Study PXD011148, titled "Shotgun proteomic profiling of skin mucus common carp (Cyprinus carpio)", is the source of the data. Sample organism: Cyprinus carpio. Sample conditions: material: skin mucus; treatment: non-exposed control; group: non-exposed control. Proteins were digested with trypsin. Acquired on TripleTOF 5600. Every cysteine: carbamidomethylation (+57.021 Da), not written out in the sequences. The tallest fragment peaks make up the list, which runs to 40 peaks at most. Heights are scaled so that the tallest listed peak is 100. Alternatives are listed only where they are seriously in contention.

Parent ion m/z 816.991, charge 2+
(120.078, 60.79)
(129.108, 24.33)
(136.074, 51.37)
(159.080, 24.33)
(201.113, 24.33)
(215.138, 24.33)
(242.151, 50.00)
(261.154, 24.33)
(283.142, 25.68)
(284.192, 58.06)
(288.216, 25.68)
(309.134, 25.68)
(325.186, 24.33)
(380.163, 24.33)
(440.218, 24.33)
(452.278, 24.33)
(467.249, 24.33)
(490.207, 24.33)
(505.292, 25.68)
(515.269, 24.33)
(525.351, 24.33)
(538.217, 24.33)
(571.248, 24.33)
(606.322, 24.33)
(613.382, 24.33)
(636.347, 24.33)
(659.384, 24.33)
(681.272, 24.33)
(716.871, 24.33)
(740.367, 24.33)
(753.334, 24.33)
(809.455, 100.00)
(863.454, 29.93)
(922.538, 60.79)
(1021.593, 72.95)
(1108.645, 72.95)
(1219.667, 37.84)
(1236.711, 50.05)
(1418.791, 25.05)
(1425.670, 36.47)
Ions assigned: 809.46 y7 | 922.54 y8 +L | 1021.59 y9 +V | 1108.65 y10 +S | 1236.71 y11 +Q | 284.19 b3 +GII | 1219.67 y11-NH3 | 120.08 imm(F)
First choice: GIIIQSVLPFFVATK
Estimated probability: 90%
Explained intensity: 38%
Cleavages seen: 6 of 14
Precursor neutral mass: 1631.967 Da